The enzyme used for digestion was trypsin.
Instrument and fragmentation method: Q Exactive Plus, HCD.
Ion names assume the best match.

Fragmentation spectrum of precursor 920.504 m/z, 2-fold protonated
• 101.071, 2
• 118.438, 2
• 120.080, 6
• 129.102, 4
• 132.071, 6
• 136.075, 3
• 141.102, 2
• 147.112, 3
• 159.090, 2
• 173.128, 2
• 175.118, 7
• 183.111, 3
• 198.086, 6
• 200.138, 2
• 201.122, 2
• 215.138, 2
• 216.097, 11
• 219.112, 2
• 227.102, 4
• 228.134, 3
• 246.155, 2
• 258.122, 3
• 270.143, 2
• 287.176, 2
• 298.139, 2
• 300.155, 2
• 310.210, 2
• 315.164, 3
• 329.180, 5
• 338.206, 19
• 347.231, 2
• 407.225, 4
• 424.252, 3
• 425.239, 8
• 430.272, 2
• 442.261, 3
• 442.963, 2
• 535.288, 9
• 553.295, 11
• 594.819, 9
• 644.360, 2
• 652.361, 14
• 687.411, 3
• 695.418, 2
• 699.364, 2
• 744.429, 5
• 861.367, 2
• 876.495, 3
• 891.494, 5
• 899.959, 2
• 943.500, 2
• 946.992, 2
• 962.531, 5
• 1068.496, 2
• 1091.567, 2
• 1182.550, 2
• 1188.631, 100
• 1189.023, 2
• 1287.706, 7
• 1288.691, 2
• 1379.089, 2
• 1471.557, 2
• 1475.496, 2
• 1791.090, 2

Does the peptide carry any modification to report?
Yep: cyclisation to pyroglutamate on the N-terminus.

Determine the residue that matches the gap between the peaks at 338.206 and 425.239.
Gap of 87.033 observed, consistent with residue mass 87.032 for serine (S).

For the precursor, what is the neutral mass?
The value is 1838.993 Da, the product of (m/z − 1.00728) and 2.

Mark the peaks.
y1 +R: 175.118
y2 +A: 246.155
y4 +AL: 430.272
y7 +SNL: 744.429
y8 +F: 891.494
y9 +A: 962.531
y10 +E: 1091.567
y11 +P: 1188.631
y11++: 594.819
y12 +V: 1287.706
y12++: 644.360
b3 +(-17.03)-QIL: 338.206
b4 +S: 425.239
b5 +Q: 553.295
b6 +V: 652.361
y13-H2O++: 699.364
b4-H2O: 407.225
b5-H2O: 535.288
a3: 310.210
internal LS-CO: 173.128
internal LS-H2O: 183.111
internal SQ-H2O: 198.086
internal QV-CO: 200.138
internal LS: 201.122
internal SQ: 216.097
internal AF: 219.112
internal PE: 227.102
internal QV: 228.134
internal PEA: 298.139
internal SQV: 315.164
internal LSQ: 329.180
internal ILSQ: 442.261
Q immonium: 101.071
F immonium: 120.080

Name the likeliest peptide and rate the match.
(-17.03)-QILSQVPEAFSNLALAR
Certainty: 0.99